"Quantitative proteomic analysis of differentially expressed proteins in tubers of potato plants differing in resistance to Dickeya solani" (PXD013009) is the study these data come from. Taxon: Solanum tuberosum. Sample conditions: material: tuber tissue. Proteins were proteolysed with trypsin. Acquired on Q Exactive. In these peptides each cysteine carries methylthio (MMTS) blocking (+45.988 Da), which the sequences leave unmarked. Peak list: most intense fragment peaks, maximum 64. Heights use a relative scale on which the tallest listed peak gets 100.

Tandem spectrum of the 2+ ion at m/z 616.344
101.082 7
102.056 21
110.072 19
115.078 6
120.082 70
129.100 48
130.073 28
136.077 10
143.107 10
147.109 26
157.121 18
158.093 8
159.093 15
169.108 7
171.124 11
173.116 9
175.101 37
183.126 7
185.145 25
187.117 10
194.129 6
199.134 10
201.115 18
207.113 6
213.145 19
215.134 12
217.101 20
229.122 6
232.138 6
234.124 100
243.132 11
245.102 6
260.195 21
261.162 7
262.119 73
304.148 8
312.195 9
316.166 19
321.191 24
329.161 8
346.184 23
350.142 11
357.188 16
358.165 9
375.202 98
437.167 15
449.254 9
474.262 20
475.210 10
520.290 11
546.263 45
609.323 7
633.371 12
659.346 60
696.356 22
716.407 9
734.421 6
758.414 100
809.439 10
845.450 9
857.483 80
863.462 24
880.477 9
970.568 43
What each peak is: y2 = 232.14; y3 = 346.18; y5 = 546.26; y6 = 659.35; y7 = 758.41; y8 = 857.48; y9 = 970.57; b2 = 262.12; b3 = 375.20; y1-17 = 158.09; b3-18 = 357.19; a2 = 234.12; int(FL) = 261.16; imm E = 102.06; imm F = 120.08
Candidate peptides:
1. NFLVVLAENGR | almost certain
Chemical formula: C55H90N16O16
Monoisotopic mass: 1230.6721 Da
Intensity explained: 52%
Backbone bonds with an ion: 7 of 10
Neutral mass: 1230.673 Da